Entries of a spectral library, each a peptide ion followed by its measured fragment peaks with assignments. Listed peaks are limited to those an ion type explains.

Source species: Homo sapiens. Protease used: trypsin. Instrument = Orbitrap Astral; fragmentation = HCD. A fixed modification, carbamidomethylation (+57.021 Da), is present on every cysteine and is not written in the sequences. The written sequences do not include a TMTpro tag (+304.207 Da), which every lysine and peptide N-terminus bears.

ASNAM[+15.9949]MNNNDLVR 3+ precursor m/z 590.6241
-----
175.1189 = 404 <y1>
229.1192 = 72 <int. DL>
274.1862 = 136 <y2>
376.2520 = 164 <b1>
387.2719 = 221 <y3>
445.2734 = 113 <b2-H2O>
577.3272 = 999 <b3>
599.3126 = 206 <y5-NH3>
616.3418 = 109 <y5>
620.3658 = 155 <a4>
631.3358 = 80 <b4-NH3>
648.3619 = 740 <b4>
730.3792 = 277 <y6>
795.3970 = 183 <b5>
827.4081 = 176 <y7-NH3>
844.4270 = 478 <y7>
958.4365 = 156 <y8-NH3>
975.4670 = 432 <y8>
-----
Match confidence: 0.99

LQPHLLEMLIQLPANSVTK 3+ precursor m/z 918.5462
-----
390.7396 = 166 <b4^2>
418.3040 = 131 <b1>
447.2785 = 509 <b5^2>
451.3181 = 224 <y1>
502.2888 = 58 <y7-NH3^2>
503.8188 = 280 <b6^2>
546.3602 = 375 <b2>
552.3714 = 145 <y2>
568.3406 = 778 <b7^2>
633.8625 = 999 <b8^2>
738.4731 = 220 <y4>
780.4662 = 92 <b4>
893.5457 = 186 <b5>
1020.5909 = 290 <y7>
1243.7101 = 96 <y9-H2O>
-----
Match confidence: 0.99

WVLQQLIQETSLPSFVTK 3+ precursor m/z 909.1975
-----
120.0813 = 517 <F immonium>
451.3186 = 410 <y1>
491.2906 = 385 <b1>
552.3651 = 606 <y2>
590.3608 = 999 <b2>
651.4293 = 253 <y3>
703.4456 = 609 <b3>
982.5997 = 270 <y6>
1072.6520 = 769 <b6>
1095.6866 = 481 <y7>
-----
Match confidence: 0.99

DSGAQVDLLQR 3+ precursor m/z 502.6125
-----
303.1776 = 227 <y2>
305.2143 = 132 <tag ion>
416.2601 = 116 <y3>
420.2422 = 105 <b1>
529.3455 = 323 <y4>
546.2867 = 114 <b3-H2O>
564.2932 = 958 <b3>
635.3291 = 391 <b4>
644.3713 = 999 <y5>
743.4425 = 465 <y6>
763.3885 = 221 <b5>
854.4648 = 162 <y7-NH3>
-----
Match confidence: 0.99

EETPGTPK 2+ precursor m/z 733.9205
-----
256.1275 = 36 <int. TPG>
305.2142 = 239 <tag ion>
406.2631 = 68 <a1>
434.2575 = 307 <b1>
451.3188 = 132 <y1>
535.3072 = 37 <a2>
548.3713 = 999 <y2>
563.2988 = 507 <b2>
631.4075 = 46 <y3-H2O>
636.3524 = 96 <a3>
649.4238 = 91 <y3>
664.3479 = 450 <b3>
706.4483 = 64 <y4>
785.4778 = 84 <y5-H2O>
803.4939 = 543 <y5>
818.4243 = 111 <b5>
891.4717 = 77 <a6>
901.4592 = 101 <b6-H2O>
904.5407 = 79 <y6>
919.4668 = 270 <b6>
-----
Match confidence: 0.99